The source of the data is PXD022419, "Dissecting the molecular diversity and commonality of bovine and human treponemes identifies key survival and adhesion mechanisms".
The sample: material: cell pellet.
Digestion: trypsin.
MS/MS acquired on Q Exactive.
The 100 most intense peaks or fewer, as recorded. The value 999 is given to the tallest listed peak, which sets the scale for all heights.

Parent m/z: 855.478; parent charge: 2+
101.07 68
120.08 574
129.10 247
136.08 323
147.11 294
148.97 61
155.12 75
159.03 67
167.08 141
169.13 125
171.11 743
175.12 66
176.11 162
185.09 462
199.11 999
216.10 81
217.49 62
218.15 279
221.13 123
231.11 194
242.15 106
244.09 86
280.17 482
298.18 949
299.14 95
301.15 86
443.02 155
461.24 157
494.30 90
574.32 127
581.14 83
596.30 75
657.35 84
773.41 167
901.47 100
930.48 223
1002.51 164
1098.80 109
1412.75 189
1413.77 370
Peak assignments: imm. Q 101.07, y1-H2O 129.10, y1 147.11, internal-PS-H2O 167.08, a2 171.11, internal-PS 185.09, b2 199.11, internal-NE-CO 216.10, y2 218.15, internal-QL 242.15, internal-NE 244.09, b3-H2O 280.17, b3 298.18, internal-TQA 301.15, y4 461.24, internal-PVPSI 494.30, y5 574.32, y7 773.41, y8 901.47, y9 1002.51, y13 1412.75
Ranked matches: {"TPVPSILTQAQLNEAK": 0.99}
Modified residues: none
Chemical formula: C75H128N20O25
Monoisotopic mass: 1708.9359 Da
Backbone bonds with an ion: 9 of 15
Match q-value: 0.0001
Source protein: Transporter, major facilitator family protein (TPHV1_150072, A0A0B7GW45)
Precursor neutral mass: 1708.941 Da
Order not shown by the fragments: T1-P2, P4-L7, A10-Q11, N13-E14